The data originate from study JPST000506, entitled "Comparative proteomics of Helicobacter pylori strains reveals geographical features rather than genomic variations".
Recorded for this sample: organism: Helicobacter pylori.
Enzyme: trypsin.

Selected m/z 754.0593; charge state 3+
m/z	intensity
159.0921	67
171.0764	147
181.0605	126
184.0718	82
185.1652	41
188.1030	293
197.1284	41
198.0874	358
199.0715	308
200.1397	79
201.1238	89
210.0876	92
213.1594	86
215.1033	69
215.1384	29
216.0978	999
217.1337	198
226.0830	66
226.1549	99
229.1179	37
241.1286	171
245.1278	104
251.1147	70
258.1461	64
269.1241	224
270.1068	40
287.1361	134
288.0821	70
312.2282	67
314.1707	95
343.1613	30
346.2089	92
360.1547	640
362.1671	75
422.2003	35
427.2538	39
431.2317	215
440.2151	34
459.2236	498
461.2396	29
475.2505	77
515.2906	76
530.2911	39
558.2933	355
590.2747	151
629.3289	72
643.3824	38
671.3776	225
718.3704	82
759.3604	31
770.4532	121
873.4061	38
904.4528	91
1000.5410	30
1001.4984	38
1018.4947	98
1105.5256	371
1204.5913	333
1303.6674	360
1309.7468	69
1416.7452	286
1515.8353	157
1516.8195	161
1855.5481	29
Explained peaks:
- y3, 346.2089
- y4, 475.2505
- y5, 590.2747
- y6, 718.3704
- y7, 904.4528
- y8, 1018.4947
- y9, 1105.5256
- y10, 1204.5913
- y11, 1303.6674
- y12, 1416.7452
- b2, 216.0978
- b3, 287.1361
- y2-NH3, 258.1461
- b2-H2O, 198.0874
- b2-NH3, 199.0715
- b3-H2O, 269.1241
- b3-NH3, 270.1068
- a2, 188.1030
- internal VI-CO, 185.1652
- internal VI, 213.1594
- internal DV, 215.1033
- internal PF-CO, 217.1337
- internal PF, 245.1278
- internal VVI, 312.2282
- internal DVV, 314.1707
- internal PFD, 360.1547
- internal DVVI, 427.2538
- internal PFDV, 459.2236
- internal FDVV, 461.2396
- internal PFDVV, 558.2933
- internal PFDVVI, 671.3776
- imm W, 159.0921
Best match: NTAPFDVVIVVSNWKDEAQK [99%]
Formula: C102H158N26O32
Bond coverage: 12 of 19
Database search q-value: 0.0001
Protein: Proline--tRNA ligase (proS, P56124)
Residues: 475-494
Species: Helicobacter pylori
Observed mass: 2259.156 Da
Order not shown by the fragments: N1-T2, P4-V8, A18-K20